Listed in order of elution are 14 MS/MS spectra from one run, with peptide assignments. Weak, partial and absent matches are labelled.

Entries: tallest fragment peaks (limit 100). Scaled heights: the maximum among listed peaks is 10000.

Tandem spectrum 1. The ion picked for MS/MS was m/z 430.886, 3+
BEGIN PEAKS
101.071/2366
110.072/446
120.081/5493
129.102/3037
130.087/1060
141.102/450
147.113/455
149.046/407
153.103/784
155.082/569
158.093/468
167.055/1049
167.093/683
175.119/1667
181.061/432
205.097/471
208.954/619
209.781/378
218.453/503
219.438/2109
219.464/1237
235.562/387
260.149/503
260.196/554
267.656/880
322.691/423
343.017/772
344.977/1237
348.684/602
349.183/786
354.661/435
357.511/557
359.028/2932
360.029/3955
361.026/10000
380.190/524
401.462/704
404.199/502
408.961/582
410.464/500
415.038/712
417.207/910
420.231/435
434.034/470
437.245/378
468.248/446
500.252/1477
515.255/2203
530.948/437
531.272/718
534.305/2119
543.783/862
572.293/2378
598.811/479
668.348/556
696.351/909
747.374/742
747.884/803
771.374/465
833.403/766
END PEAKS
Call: FGGPVHH[+57.0215]QAQR
Certainty: 65%
Assignments: Imm-F at 120.081, y10++ at 572.293, Imm-Q at 101.071, y1 at 175.119, y6++ at 417.207, y5 at 696.351, y9++ at 543.783, y6 at 833.403, y5++ at 348.684, b2 at 205.097, y1-NH3 at 158.093, b7-H2O at 771.374, Imm-H at 110.072

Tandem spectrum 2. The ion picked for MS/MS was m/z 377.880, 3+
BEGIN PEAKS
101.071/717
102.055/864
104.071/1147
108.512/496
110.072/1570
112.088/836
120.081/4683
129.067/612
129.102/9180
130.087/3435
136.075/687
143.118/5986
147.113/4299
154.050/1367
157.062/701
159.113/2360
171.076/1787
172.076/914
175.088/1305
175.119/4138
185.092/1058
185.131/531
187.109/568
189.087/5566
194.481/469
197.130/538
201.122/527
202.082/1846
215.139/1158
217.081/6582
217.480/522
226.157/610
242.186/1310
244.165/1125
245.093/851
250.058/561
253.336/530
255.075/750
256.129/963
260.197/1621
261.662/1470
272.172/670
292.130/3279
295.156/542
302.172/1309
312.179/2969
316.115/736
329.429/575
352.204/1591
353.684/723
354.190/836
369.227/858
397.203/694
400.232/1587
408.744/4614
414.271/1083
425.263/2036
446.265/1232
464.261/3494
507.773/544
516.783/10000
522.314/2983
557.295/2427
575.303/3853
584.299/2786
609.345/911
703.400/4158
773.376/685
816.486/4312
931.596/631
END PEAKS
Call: VSELKEE[+57.0215]LK
Certainty: 65%
Could also be: VSELKE[+57.0215]ELK (10%)
Assignments, taking the likeliest candidate: y8++ at 516.783, y1-H2O at 129.102, y6++ at 408.744, y6 at 816.486, y1 at 147.113, y5 at 703.400, y4 at 575.303, y7-H2O++ at 464.261, y1-NH3 at 130.087, y4-H2O at 557.295, a2 at 159.113, y2 at 260.197, y5++ at 352.204, y6-NH3++ at 400.232, y2-H2O at 242.186, y3 at 446.265, Imm-E at 102.055, b2 at 187.109, y8-H2O++ at 507.773

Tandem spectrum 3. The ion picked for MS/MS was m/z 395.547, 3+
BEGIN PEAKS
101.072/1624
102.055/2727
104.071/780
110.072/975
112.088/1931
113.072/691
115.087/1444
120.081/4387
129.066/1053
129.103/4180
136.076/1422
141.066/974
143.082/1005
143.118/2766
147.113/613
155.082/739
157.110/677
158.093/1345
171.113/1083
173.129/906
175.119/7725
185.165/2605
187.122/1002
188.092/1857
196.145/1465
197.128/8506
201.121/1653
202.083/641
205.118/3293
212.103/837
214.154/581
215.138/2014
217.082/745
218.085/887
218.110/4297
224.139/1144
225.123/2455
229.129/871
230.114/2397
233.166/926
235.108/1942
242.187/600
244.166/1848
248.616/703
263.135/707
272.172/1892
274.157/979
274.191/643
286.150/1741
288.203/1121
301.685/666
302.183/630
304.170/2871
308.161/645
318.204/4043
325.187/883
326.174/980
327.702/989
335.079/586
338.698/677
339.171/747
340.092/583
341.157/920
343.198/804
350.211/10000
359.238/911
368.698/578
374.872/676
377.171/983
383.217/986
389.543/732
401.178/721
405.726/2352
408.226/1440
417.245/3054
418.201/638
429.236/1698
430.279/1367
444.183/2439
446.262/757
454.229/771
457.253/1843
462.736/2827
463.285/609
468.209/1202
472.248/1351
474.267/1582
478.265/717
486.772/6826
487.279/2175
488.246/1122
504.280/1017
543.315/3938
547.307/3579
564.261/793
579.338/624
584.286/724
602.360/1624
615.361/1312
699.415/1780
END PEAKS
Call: QLDEPKLE[+57.0215]R
Certainty: 40%
Could also be: QLDEPK[+57.0215]LER (30%)
Assignments, taking the likeliest candidate: y5++ at 350.211, y1 at 175.119, Imm-E at 102.055, b2-NH3 at 225.123, y6-H2O++ at 405.726, Imm-R-NH3 at 112.088, y5 at 699.415, a1 at 101.072, y4 at 602.360, y3 at 474.267, y7++ at 472.248, y1-NH3 at 158.093, b4-H2O at 468.209, b2-H2O at 224.139, precursor-H2O+++ at 389.543, y1-H2O at 157.110, y4++ at 301.685, a2 at 214.154

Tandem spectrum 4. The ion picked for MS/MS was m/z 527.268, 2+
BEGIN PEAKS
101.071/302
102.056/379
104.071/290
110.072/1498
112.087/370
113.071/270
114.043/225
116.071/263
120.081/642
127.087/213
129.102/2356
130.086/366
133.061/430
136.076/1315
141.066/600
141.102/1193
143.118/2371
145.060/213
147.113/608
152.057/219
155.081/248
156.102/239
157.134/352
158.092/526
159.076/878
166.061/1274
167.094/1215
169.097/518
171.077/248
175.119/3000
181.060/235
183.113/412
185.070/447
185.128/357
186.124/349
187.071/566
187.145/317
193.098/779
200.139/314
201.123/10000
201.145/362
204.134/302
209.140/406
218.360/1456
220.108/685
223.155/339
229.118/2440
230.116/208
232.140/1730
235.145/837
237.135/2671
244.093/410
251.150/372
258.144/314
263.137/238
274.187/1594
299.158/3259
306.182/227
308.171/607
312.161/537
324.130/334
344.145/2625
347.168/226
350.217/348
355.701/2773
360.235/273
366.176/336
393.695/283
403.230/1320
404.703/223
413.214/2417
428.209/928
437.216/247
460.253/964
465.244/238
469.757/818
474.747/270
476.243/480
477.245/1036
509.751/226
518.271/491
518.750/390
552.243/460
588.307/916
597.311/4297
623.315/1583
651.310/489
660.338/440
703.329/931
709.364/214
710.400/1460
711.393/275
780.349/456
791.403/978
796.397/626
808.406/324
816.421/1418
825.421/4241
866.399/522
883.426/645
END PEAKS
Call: DIDIH[+57.0215]EVR
Certainty: 70%
Assignments: a2 at 201.123, y4 at 597.311, y6 at 825.421, y4++ at 299.158, y1 at 175.119, y5++ at 355.701, b3 at 344.145, b2 at 229.118, y6++ at 413.214, y2 at 274.187, a5 at 623.315, Imm-H at 110.072, y5 at 710.400, y3 at 403.230, y7++ at 469.757, IH[+57.0215] internal at 308.171, y1-NH3 at 158.092, b5 at 651.310, DIH[+57.0215]E internal at 552.243, b6 at 780.349, Imm-E at 102.056, Imm-R-NH3 at 112.087, H[+57.0215]E internal at 324.130, IH[+57.0215]E internal at 437.216, y6-NH3++ at 404.703

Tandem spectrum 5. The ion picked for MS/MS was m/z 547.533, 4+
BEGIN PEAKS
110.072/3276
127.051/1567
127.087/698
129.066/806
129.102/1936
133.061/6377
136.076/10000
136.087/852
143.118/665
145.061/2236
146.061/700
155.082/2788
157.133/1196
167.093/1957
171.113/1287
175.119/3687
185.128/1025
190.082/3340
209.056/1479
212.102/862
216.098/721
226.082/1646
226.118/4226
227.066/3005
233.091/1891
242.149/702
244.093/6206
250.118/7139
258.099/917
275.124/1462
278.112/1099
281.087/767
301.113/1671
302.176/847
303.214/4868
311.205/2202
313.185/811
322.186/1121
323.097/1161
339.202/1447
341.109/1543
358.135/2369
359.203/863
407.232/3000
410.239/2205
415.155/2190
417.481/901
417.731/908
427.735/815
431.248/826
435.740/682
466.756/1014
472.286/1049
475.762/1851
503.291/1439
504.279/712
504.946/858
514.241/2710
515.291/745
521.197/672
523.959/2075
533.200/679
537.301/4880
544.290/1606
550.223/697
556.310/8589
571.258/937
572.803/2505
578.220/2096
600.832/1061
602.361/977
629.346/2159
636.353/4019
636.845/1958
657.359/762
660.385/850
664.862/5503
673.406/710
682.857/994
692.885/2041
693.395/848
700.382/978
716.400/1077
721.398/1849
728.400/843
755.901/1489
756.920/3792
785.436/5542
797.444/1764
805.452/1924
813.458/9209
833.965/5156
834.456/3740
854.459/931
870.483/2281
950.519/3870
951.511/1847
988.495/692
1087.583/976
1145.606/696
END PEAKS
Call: DQNYPGAIAIH[+57.0215]HPNVAEKR
Certainty: 65%
Assignments: Imm-Y at 136.076, y7 at 813.458, y15+++ at 556.310, NY-CO internal at 250.118, b2 at 244.093, y14++ at 785.436, y11++ at 664.862, y15++ at 833.965, y2 at 303.214, PGA internal at 226.118, y8 at 950.519, y13++ at 756.920, y1 at 175.119, Imm-H at 110.072, b2-NH3 at 227.066, y7++ at 407.232, PG internal at 155.082, y9++ at 572.803, b3 at 358.135, PGAIA internal at 410.239, y10++ at 629.346, y14+++ at 523.959, y8++ at 475.762, y12++ at 721.398, b2-H2O at 226.082, b3-NH3 at 341.109, PGAI internal at 339.202, y4 at 503.291, VA internal at 171.113, AI-CO internal at 157.133, NY internal at 278.112, y6 at 716.400, AI internal at 185.128, y8-H2O++ at 466.756, y5 at 602.361, PN internal at 212.102, y13+++ at 504.946, GAIA internal at 313.185, GA internal at 129.066, a2 at 216.098, GAI internal at 242.149, PG-CO internal at 127.087, b4 at 521.197, VA-CO internal at 143.118

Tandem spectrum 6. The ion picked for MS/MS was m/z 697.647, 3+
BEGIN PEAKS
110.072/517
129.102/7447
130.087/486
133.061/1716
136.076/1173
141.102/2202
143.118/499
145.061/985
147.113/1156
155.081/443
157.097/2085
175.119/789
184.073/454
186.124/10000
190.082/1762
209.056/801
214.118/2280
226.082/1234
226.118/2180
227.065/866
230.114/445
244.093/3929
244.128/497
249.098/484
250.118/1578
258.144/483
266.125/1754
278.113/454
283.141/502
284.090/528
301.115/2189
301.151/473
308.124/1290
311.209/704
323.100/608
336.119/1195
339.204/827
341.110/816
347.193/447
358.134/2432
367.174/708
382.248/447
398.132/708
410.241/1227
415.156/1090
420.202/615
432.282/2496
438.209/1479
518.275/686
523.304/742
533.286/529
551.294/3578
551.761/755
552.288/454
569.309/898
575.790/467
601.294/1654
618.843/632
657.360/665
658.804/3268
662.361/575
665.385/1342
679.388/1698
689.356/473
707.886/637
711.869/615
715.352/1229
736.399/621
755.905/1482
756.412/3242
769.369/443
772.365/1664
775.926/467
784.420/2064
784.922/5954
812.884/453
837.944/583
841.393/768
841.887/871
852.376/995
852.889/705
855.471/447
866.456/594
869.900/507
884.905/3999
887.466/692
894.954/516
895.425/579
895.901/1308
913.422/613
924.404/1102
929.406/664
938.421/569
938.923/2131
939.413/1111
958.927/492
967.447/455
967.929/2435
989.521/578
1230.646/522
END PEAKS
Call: GVSGSC[+57.0215]NIDVVC[+57.0215]PE[+57.0215]GDGRR
Certainty: 35%
Could also be: GVSGSC[+57.0215]NIDVVC[+57.0215]PEGD[+57.0215]GRR (30%)
Assignments, taking the likeliest candidate: a2 at 129.102, y11++ at 658.804, y17++ at 967.929, b3-H2O at 226.118, b2 at 157.097, y13++ at 772.365, y10++ at 601.294, y15++ at 895.901, y12++ at 715.352, y16++ at 924.404, y14++ at 852.376, y1 at 175.119, y9++ at 551.761, b4-H2O at 283.141, b3 at 244.128, b18++ at 958.927, b4 at 301.151

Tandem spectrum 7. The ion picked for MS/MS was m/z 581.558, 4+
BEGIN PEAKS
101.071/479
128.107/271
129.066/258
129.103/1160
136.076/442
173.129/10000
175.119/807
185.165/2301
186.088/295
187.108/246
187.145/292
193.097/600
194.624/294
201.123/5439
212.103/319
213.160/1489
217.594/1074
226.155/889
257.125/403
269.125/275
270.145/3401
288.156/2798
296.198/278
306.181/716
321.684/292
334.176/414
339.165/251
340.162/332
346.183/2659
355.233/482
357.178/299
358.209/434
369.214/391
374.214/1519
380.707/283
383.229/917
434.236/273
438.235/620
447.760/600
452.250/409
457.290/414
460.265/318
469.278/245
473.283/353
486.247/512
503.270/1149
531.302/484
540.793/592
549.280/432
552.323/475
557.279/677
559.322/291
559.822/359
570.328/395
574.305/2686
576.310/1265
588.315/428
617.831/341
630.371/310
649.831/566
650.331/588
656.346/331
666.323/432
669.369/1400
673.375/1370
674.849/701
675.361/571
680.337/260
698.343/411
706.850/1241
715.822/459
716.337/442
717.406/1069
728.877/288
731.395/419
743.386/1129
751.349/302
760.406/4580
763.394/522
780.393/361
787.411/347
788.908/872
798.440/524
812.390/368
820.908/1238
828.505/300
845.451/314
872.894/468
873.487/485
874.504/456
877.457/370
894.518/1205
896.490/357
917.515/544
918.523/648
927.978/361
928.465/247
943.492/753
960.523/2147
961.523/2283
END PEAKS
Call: VLAGQTLDINM[+15.9949]AGEPKPD[+57.0215]RPK
Certainty: 55%
Assignments: a2 at 185.165, b2 at 213.160, y5 at 669.369, y10++ at 576.310, y12++ at 706.850, y14++ at 820.908, y7 at 894.518, y1-H2O at 129.103, y8-H2O++ at 503.270, y2-H2O at 226.155, y14-CH4SO++ at 788.908, y12-CH4SO++ at 674.849, y7++ at 447.760, y9++ at 540.793, y11++ iso1 at 650.331, y11++ at 649.831, b8 at 798.440, y13++ at 763.394, Imm-Q at 101.071, b6-H2O at 552.323, y13-CH4SO++ at 731.395, y12-NH3++ at 698.343, b5-NH3 at 452.250, b6 at 570.328, y15++ at 877.457, y14-NH3++ at 812.390, y16++ at 927.978, y11-CH4SO++ at 617.831, y15-CH4SO++ at 845.451, b5 at 469.278

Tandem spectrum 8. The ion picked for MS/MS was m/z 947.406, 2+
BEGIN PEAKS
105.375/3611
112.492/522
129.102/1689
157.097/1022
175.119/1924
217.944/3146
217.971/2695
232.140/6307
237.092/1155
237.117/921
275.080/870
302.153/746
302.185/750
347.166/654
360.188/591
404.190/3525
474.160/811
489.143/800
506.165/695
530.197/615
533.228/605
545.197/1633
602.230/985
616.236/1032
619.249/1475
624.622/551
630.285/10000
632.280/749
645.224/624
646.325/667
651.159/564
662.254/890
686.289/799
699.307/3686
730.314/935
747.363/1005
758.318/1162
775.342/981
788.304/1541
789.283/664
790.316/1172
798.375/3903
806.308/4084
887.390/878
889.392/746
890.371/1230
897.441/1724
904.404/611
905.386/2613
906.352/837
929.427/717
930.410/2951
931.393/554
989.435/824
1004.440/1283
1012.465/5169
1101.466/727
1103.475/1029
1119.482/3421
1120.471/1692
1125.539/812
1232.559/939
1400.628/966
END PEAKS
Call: GVSGSC[+57.0215]NIDVVC[+57.0215]P[+15.9949]EGDGR
Certainty: 70%
Assignments: y2 at 232.140, y7 at 806.308, y4 at 404.190, y10 at 1119.482, y8 at 905.386, y1 at 175.119, a2 at 129.102, y7-H2O at 788.304, y9 at 1004.440, b9 at 890.371, b8-NH3 at 758.318, b2 at 157.097, b8 at 775.342, y11 at 1232.559, b7 at 662.254, b10 at 989.435, y10-H2O at 1101.466, y7-NH3 at 789.283, y3 at 347.166, b7-NH3 at 645.224, b6-H2O at 530.197, y5 at 533.228

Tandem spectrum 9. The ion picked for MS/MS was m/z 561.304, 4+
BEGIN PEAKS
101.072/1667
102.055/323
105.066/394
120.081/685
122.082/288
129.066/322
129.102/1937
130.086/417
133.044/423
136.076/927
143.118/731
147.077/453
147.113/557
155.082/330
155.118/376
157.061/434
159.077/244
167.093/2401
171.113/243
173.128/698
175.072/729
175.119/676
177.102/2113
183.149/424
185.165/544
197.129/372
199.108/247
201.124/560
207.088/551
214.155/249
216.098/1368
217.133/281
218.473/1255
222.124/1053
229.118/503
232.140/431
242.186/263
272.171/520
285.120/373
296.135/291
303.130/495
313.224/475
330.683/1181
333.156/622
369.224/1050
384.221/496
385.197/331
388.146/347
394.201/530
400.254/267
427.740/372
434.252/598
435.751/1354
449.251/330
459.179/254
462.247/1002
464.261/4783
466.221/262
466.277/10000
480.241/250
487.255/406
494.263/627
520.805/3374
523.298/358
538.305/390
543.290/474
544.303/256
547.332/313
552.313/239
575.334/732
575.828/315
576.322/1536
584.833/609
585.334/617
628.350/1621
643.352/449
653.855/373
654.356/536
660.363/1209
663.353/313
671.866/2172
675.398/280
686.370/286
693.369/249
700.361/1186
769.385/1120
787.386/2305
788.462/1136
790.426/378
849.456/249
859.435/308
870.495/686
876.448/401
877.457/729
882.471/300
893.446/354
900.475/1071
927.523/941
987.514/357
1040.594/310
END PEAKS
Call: KLASQGDSISSQLGPIH[+57.0215]PPPR
Certainty: 75%
Assignments: y4 at 466.277, y8++ at 464.261, y9++ at 520.805, b8 at 787.386, y12++ at 671.866, Imm-Q at 101.072, y11++ at 628.350, y10-NH3++ at 576.322, SQ internal at 216.098, y7++ at 435.751, y5 at 660.363, b7 at 700.361, y5++ at 330.683, b8-H2O at 769.385, b9 at 900.475, y3 at 369.224, GPIH[+57.0215] internal at 462.247, y8 at 927.523, LG-CO internal at 143.118, SS internal at 175.072, SI-CO internal at 173.128, y7 at 870.495, y1 at 175.119, b10++ at 494.263, b6 at 585.334, y10++ at 584.833, SI internal at 201.124, b8++ at 394.201, y2 at 272.171, SSQ internal at 303.130, b3 at 313.224, SS-CO internal at 147.077, SS-H2O internal at 157.061, SSQ-H2O internal at 285.120, b10 at 987.514, SQGD internal at 388.146, b8-H2O++ at 385.197, GP internal at 155.082, y4-NH3 at 449.251, y12-NH3++ at 663.353, y9 at 1040.594, b9-H2O at 882.471, b4 at 400.254, b2 at 242.186, AS internal at 159.077, LG internal at 171.113

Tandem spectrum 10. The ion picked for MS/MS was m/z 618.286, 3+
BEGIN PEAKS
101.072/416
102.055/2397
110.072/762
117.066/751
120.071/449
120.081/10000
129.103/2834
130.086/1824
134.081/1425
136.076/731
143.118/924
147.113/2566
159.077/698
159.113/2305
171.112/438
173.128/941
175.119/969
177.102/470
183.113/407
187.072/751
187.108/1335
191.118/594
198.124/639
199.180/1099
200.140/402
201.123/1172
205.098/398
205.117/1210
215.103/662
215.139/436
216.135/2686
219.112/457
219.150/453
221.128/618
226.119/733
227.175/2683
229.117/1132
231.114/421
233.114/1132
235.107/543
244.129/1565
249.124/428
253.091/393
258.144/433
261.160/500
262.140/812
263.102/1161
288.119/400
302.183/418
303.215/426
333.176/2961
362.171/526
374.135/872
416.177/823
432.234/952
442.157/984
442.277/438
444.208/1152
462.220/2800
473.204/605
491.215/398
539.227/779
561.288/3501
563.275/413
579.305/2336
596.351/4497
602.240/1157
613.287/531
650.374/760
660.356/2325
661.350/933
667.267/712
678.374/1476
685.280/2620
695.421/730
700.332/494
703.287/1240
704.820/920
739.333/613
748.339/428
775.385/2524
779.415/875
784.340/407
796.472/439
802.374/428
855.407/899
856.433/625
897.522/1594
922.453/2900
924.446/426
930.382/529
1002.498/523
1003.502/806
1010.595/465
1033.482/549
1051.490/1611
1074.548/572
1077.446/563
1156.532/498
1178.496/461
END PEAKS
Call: SVGD[+57.0215]GETVEFDVVEGEK
Certainty: 35%
Could also be: [+57.0215]-SVGDGETVEFDVVEGEK (25%); SVGDGE[+57.0215]TVEFDVVEGEK (15%)
Assignments, taking the likeliest candidate: Imm-F at 120.081, y5 at 561.288, y3 at 333.176, y8 at 922.453, y1-H2O at 129.103, y4 at 462.220, a3 at 216.135, b7-H2O at 685.280, y1 at 147.113, y7 at 775.385, Imm-E at 102.055, y6 at 660.356, a2 at 159.113, y1-NH3 at 130.086, y9 at 1051.490, b3 at 244.129, b2 at 187.108, b7 at 703.287, TV internal at 201.123, FD internal at 263.102, b6 at 602.240, y4-H2O at 444.208, VE internal at 229.117, TV-CO internal at 173.128, b4 at 416.177, GE internal at 187.072, b3-H2O at 226.119, GE-CO internal at 159.077, DV internal at 215.103, b5 at 473.204, y9-H2O at 1033.482, FD-CO internal at 235.107, FDV internal at 362.171, y2-H2O at 258.144, TV-H2O internal at 183.113, b8-H2O at 784.340, GET internal at 288.119, VEFD internal at 491.215

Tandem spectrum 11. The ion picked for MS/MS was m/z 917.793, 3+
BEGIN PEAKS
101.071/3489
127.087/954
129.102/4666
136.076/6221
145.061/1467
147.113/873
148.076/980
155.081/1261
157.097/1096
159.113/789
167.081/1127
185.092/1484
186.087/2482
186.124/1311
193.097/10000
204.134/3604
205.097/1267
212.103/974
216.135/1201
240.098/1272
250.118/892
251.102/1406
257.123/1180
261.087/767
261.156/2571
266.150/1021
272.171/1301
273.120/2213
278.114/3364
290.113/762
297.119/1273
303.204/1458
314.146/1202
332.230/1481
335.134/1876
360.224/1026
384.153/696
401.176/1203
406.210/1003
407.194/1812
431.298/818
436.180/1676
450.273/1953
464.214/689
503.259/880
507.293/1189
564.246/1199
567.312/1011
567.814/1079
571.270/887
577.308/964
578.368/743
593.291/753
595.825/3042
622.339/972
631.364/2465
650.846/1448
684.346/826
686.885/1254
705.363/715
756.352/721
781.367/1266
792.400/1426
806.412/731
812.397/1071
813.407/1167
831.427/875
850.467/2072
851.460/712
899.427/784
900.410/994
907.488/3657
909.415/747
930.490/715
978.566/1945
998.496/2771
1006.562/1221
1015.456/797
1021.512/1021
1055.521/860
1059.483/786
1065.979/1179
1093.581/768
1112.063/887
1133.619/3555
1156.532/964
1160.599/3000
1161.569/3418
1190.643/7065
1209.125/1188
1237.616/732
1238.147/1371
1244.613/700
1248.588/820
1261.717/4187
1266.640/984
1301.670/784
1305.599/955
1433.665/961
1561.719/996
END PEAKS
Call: KYGGPPPDSVYSGQQPSVGTE[+57.0215]IFVGK
Certainty: 70%
Assignments: y11 at 1190.643, Imm-Y at 136.076, y1-H2O at 129.102, y8 at 907.488, y2 at 204.134, Imm-Q at 101.071, b11 at 1161.569, YGG internal at 278.114, y11++ at 595.825, b10 at 998.496, SGQ internal at 273.120, y7 at 850.467, y4 at 450.273, PPPD internal at 407.194, YSGQ internal at 436.180, y3 at 303.204, y12-H2O++ at 650.846, y2-H2O at 186.124, b15++ at 781.367, y9 at 1006.562, SGQQ internal at 401.176, GQQ internal at 314.146, b8 at 812.397, b4 at 406.210, b15 at 1561.719, GGP internal at 212.103, b14 at 1433.665, b13 at 1305.599, b5 at 503.259, y1 at 147.113, b12 at 1248.588, b9 at 899.427, y12-NH3 at 1301.670, y10 at 1093.581, PPPDSV internal at 593.291

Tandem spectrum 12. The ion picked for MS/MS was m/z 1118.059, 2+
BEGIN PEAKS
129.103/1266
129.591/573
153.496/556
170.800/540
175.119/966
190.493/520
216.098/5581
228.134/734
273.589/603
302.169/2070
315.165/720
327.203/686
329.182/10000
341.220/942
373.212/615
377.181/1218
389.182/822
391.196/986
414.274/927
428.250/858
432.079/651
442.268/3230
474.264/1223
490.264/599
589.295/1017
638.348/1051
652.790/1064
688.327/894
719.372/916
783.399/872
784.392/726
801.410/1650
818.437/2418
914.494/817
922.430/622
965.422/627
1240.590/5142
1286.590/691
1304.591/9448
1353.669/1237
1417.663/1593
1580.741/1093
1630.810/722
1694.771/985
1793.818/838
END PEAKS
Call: TNLIVNYLPQNM[+15.9949]TQDE[+57.0215]LR
Certainty: 70%
Assignments: b3 at 329.182, y10 at 1304.591, b2 at 216.098, y10-CH4SO at 1240.590, b4 at 442.268, b7 at 818.437, b7-NH3 at 801.410, y11 at 1417.663, y11-CH4SO at 1353.669, y3 at 474.264, VNY internal at 377.181, y12 at 1580.741, y10++ at 652.790, b6-NH3 at 638.348, y4 at 589.295, NYL internal at 391.196, y13 at 1694.771, y1 at 175.119, NLI internal at 341.220, y14 at 1793.818, b8-NH3 at 914.494, NL internal at 228.134, y10-H2O at 1286.590, IVN internal at 327.203, y7 at 965.422, IVNY internal at 490.264

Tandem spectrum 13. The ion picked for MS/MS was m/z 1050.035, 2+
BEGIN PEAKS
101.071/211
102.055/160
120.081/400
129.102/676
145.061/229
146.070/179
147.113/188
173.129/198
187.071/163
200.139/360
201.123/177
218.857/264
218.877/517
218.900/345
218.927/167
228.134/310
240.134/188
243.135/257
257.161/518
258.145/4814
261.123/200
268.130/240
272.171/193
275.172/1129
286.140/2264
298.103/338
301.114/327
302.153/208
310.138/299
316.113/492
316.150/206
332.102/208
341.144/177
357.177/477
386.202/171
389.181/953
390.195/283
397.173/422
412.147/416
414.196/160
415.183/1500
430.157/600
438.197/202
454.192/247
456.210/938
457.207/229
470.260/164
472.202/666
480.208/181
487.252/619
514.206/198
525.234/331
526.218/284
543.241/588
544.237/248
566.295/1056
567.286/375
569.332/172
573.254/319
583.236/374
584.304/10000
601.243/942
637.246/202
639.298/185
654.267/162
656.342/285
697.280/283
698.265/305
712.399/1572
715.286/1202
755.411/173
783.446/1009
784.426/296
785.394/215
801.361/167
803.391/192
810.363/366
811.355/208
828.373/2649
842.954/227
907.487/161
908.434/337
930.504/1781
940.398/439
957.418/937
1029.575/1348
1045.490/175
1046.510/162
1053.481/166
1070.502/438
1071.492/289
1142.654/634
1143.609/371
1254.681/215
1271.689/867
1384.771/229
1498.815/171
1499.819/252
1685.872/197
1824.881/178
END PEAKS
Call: D[+57.0215]LEGENIEIVFAKPPDQK
Certainty: 50%
Could also be: [+57.0215]-DLEGENIEIVFAKPPDQK (20%)
Assignments, taking the likeliest candidate: y5 at 584.304, a2 at 258.145, b7 at 828.373, b2 at 286.140, y8 at 930.504, y6 at 712.399, b3 at 415.183, y9 at 1029.575, b6 at 715.286, y2 at 275.172, y5-H2O at 566.295, y7 at 783.446, b5 at 601.243, b8 at 957.418, y11 at 1271.689, y1-H2O at 129.102, b4 at 472.202, y10 at 1142.654, y4 at 487.252, EGEN internal at 430.157, y2-H2O at 257.161, EGE internal at 316.113, ENI internal at 357.177, b8-NH3 at 940.398, b9 at 1070.502, b3-H2O at 397.173, Imm-F at 120.081, y5-NH3 at 567.286, b5-H2O at 583.236, b7-H2O at 810.363, AK internal at 200.139, EGE-H2O internal at 298.103, GEN internal at 301.114, a5 at 573.254, NI internal at 228.134, b6-NH3 at 698.265, PPD internal at 310.138, y3 at 390.195, b6-H2O at 697.280, LE internal at 243.135, y13 iso1 at 1499.819, b4-H2O at 454.192, b2-H2O at 268.130, y12 at 1384.771, a1 at 145.061, y15++ at 842.954, y11-NH3 at 1254.681, Imm-Q at 101.071, b7-NH3 at 811.355, PPDQ internal at 438.197, y1 at 147.113, b16 at 1824.881, PDQ internal at 341.144, y13 at 1498.815, b9-NH3 at 1053.481, NIEI internal at 470.260, EG internal at 187.071, Imm-E at 102.055, GENI internal at 414.196

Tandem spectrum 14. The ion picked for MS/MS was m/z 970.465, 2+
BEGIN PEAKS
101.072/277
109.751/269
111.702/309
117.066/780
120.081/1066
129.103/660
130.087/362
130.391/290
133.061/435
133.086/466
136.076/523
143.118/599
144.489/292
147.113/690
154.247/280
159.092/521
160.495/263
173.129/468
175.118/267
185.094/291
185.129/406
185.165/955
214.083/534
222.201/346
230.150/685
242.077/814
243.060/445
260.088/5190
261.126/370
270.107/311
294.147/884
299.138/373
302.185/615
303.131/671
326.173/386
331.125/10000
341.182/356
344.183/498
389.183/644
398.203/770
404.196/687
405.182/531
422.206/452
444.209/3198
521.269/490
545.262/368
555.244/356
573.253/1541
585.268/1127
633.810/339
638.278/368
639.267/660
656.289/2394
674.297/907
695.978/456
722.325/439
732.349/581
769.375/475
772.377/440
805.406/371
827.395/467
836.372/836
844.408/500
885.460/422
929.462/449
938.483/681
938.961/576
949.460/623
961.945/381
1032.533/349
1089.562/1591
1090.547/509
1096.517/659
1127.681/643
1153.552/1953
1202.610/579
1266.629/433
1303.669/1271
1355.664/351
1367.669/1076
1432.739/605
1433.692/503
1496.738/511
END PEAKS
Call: [+57.0215]-SDALETLGFLNHYQM[+15.9949]K
Certainty: 70%
Could also be: SD[+57.0215]ALETLGFLNHYQM[+15.9949]K (5%)
Assignments, taking the likeliest candidate: b3 at 331.125, b2 at 260.088, b4 at 444.209, b6-H2O at 656.289, y9 at 1153.552, b5 at 573.253, y4 at 585.268, y11 at 1367.669, Imm-F at 120.081, b6 at 674.297, y2 at 294.147, y6 at 836.372, b2-H2O at 242.077, a1 at 117.066, y1 at 147.113, y3-H2O at 404.196, y2-CH4SO at 230.150, a3 at 303.131, y1-H2O at 129.103, y8 at 1096.517, y7 at 949.460, y3-NH3 at 405.182, Imm-Y at 136.076, y12 at 1496.738, b8 at 844.408, LET internal at 344.183, y4-CH4SO at 521.269, b7-H2O at 769.375, y3 at 422.206, y6-CH4SO at 772.377, y5 at 722.325, y10 at 1266.629, y7-CH4SO at 885.460, AL internal at 185.129, LET-H2O internal at 326.173, precursor-NH3++ at 961.945, y13++ at 805.406, y1-NH3 at 130.087, b5-H2O at 555.244, b12 at 1355.664, y8-CH4SO at 1032.533, y10++ at 633.810, Imm-Q at 101.072

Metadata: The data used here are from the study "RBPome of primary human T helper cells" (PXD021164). This one is from Homo sapiens. Experimental condition: material: CD4+ T helper cells (TH0 culture); treatment: UV crosslinking; extract: oligo-dT RNA interactome capture eluate, RNase treated. Peptides were produced with trypsin as the protease. Spectra were acquired by HCD fragmentation; the instrument was Q Exactive HF.